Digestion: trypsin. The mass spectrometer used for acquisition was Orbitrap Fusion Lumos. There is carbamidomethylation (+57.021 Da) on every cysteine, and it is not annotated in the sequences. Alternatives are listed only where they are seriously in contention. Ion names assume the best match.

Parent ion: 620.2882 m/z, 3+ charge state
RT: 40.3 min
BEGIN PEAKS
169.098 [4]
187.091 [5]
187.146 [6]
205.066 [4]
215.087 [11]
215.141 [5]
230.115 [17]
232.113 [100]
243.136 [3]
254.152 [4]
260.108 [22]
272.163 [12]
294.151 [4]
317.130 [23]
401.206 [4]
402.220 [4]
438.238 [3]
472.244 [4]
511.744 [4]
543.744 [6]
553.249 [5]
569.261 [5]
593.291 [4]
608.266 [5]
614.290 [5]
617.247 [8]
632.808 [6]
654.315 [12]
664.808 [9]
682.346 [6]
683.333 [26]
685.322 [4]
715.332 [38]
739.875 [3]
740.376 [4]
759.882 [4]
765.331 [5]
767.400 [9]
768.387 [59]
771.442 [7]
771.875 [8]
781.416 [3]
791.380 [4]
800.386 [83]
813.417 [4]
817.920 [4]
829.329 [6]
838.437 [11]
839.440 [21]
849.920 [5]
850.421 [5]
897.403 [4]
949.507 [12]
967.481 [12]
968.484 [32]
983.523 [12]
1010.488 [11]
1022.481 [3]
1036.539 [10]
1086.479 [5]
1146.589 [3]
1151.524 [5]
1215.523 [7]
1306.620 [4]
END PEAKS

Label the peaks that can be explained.
294.151 y2, 617.247 y4, 829.329 y6, 1086.479 y8, 543.744 y8(2+), 1215.523 y9, 608.266 y9(2+), 664.808 y10(2+), 715.332 y11(2+), 771.875 y12(2+), 800.386 y13(2+), 849.920 y14(2+), 260.108 b2, 317.130 b3, 553.249 y4-CH4SO, 765.331 y6-CH4SO, 1022.481 y8-CH4SO, 511.744 y8-CH4SO(2+), 1151.524 y9-CH4SO, 632.808 y10-CH4SO(2+), 683.333 y11-CH4SO(2+), 739.875 y12-CH4SO(2+), 768.387 y13-CH4SO(2+), 791.380 y13-H2O(2+), 817.920 y14-CH4SO(2+), 232.113 a2, 614.290 p-H2O(3+), 187.146 int(IT-CO), 215.141 int(IT), 243.136 int(IE), 254.152 int(GIT-H2O), 272.163 int(GIT), 740.376 y12-CH4SO(2+) iso1, 850.421 y14(2+) iso1

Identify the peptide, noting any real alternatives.
- CVGITIETRPDYCM[Oxidation]K: confident, 99%

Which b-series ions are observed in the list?
b2 and b3.

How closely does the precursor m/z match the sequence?
Against the calculated m/z of 620.2881, the error is +0.2 ppm.

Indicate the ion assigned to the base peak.
The ion a2 accounts for m/z 232.113: the first 2 residues (CV), charge 1+, minus CO.